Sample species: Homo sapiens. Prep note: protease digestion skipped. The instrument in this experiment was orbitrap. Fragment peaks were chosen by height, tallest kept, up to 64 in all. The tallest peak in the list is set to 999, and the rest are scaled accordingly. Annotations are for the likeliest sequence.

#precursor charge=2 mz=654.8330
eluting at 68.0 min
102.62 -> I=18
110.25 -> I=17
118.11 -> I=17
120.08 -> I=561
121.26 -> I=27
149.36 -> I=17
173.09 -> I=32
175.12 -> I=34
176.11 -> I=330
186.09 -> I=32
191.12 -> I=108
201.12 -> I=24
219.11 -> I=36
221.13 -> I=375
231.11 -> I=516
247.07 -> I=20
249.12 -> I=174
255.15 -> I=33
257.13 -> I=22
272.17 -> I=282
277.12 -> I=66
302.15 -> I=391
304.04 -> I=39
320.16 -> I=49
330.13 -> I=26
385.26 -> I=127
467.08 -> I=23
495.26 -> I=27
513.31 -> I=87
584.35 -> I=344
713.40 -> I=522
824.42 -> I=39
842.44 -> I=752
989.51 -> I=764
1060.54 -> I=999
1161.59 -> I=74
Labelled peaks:
175.12,y1 +R
272.17,y2 +P
385.26,y3 +L
513.31,y4 +Q
584.35,y5 +A
713.40,y6 +E
842.44,y7 +E
989.51,y8 +F
495.26,y8^2
1060.54,y9 +A
1161.59,y10 +T
249.12,b2 +FT
320.16,b3 +A
255.15,y2-17
824.42,y7-18
231.11,b2-18
302.15,b3-18
221.13,a2
173.09,internal TA
191.12,internal AF-28
219.11,internal AF
277.12,internal FE
330.13,internal EEA
120.08,imm(F)
Match: FTAFEEAQLPR (secure, 99%)
Modified residues: none; Molecular formula: C60H89N15O18; Theoretical neutral mass: 1307.6510 Da; Mass error: +0.3 ppm; Explained intensity: 92%; Bonds covered: 10 of 10; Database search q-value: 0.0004; Organism: Homo sapiens; Observed mass: 1307.651 Da